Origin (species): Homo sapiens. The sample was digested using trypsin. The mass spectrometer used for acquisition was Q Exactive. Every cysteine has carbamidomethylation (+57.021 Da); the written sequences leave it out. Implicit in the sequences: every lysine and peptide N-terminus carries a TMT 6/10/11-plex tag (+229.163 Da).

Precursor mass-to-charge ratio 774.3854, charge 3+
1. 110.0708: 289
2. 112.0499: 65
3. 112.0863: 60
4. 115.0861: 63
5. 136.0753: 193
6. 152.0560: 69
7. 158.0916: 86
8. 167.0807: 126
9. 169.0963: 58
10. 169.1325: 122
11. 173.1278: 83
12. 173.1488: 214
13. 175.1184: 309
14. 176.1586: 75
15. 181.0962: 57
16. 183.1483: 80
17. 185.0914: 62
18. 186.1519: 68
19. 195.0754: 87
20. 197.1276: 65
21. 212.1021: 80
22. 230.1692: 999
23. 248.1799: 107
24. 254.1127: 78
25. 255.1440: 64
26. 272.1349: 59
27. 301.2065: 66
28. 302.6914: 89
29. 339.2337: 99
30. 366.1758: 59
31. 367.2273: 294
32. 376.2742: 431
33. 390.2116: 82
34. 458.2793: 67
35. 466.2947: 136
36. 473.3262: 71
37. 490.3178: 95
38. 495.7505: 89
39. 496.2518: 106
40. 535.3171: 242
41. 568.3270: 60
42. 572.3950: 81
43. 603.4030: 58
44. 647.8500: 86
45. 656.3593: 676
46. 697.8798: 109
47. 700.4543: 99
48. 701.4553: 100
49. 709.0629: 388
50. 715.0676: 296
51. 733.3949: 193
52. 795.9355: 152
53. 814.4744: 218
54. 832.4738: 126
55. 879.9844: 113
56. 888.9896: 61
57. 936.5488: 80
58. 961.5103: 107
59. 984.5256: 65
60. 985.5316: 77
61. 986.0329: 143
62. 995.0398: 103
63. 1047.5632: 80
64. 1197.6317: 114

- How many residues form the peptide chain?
  Residues: 17.

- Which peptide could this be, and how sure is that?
    HVS(+79.97)PVT(+79.97)PPREVPIYANR (confident)

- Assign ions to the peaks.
    175.1184 y1
  733.3949 y6
  961.5103 y8
  656.3593 y11²⁺
  367.2273 b1
  466.2947 b2
  158.0916 y1-NH3
  272.1349 y2-NH3
  1197.6317 y10-NH3
  647.8500 y11-NH3²⁺
  697.8798 y12-H3PO4²⁺
  795.9355 y14-H3PO4²⁺
  535.3171 b3-H3PO4
  339.2337 a1
  110.0708 imm(H)
  112.0863 imm(R-NH3)
  136.0753 imm(Y)
  230.1692 tag ion